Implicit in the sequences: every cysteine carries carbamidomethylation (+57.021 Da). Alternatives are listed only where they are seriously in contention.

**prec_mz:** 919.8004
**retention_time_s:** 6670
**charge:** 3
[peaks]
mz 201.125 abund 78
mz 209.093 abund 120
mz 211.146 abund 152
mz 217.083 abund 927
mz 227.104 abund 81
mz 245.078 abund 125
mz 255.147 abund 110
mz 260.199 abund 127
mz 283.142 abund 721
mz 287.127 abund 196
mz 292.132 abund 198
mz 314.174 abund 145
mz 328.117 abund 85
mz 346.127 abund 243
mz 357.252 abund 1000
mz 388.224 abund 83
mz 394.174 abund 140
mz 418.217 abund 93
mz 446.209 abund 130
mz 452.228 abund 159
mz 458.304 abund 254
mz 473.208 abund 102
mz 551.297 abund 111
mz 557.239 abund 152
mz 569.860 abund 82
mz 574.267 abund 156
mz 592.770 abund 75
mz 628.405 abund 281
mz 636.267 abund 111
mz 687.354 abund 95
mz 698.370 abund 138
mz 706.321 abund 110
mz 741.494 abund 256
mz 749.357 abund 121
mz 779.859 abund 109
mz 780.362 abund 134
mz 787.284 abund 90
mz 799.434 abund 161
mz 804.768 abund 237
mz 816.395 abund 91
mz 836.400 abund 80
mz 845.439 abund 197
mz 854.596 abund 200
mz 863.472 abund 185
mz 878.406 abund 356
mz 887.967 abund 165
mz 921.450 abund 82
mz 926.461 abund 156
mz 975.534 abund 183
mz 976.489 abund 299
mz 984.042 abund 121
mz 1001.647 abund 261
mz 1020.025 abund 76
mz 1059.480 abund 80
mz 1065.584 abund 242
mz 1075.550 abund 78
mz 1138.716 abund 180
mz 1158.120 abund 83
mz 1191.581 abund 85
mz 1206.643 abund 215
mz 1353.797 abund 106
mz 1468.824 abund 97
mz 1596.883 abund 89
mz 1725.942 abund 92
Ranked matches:
1. TDEPGQYQLEQDSQHFILGLTPLK: near certain, 99%
Modified residues: none
Molecular formula: C123H189N31O41
Calculated monoisotopic mass: 2756.3657 Da
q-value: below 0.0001
Protein: Lipocalin/cytosolic fatty-acid binding domain-containing protein (A0A8R2AL08)
Location: 64-87
Protein's organism: Bombyx mori
Neutral mass: 2756.379 Da
Stretches of unproven order: T1-D2, G5-Q6, Q8-L9, S13-Q14, F16-I17, G19-L20, L23-K24
Fragment annotation:
357.252,y3
217.083,b2
283.142,PGQ internal
628.405,y6
1001.647,y9
741.494,y7
458.304,y4
346.127,b3
1065.584,y18++
804.768,y21+++
1206.643,y21++
292.132,QY internal
863.472,y15++
975.534,y17-NH3++
1138.716,y10
574.267,PGQYQ internal
211.146,PL internal
446.209,PGQY internal
260.199,y2
245.078,DE internal
984.042,y17++
209.093,EP-H2O internal
1353.797,y12
1468.824,y13
687.354,PGQYQL internal
1725.942,y15
1596.883,y14
328.117,b3-H2O
1158.120,y20++
569.860,y10++
227.104,EP internal

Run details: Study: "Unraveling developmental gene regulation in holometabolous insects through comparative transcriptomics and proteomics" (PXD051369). In terms of species, the sample is from Bombyx mori. The sample: material: whole animal; time: egg, freshly laid (white); stage: egg. Proteolysis: trypsin. Peptides were fragmented with HCD and the spectra were recorded on Orbitrap Exploris 480.